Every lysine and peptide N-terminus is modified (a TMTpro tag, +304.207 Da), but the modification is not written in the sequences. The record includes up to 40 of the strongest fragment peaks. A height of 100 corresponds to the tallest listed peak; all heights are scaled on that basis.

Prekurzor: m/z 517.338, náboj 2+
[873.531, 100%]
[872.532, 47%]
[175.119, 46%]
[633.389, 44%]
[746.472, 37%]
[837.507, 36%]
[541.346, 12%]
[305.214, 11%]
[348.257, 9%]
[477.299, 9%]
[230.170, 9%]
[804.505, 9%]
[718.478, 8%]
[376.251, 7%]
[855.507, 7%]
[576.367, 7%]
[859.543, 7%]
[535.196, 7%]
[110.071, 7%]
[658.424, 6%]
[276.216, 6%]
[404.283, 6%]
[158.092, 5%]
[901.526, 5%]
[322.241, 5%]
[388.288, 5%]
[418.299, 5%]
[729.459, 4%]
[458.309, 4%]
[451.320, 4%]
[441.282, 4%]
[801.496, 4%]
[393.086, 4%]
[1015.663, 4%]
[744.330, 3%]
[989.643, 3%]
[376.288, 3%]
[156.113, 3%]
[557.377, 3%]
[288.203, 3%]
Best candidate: ATVGLIR, 99%
Chemical formula: C40[13C]7H85N11[15N]2O12
Calculated mass: 1032.6616 Da
Matched intensity: 40%
Bonds covered: 6 of 6
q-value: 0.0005
Protein: Catenin beta-1 (Ctnnb1, Q02248)
Neutral mass: 1032.661 Da
Stretches of unproven order: none
Marked peaks: 175.119 (y1), 288.203 (y2), 458.309 (y4), 557.377 (y5), 658.424 (y6), 376.251 (b1), 477.299 (b2), 576.367 (b3), 633.389 (b4), 746.472 (b5), 158.092 (y1-17), 441.282 (y4-17), 348.257 (a1), 718.478 (a5), 305.214 (tag ion)

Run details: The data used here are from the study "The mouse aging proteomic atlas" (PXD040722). The sample was sourced from Mus musculus. The sample: strain: C57BL/6J; genotype: wild type; mixed in run: ages 6, 15, 24 and 30 months. Protein cleavage by trypsin. The instrument in this experiment was Orbitrap Fusion Lumos.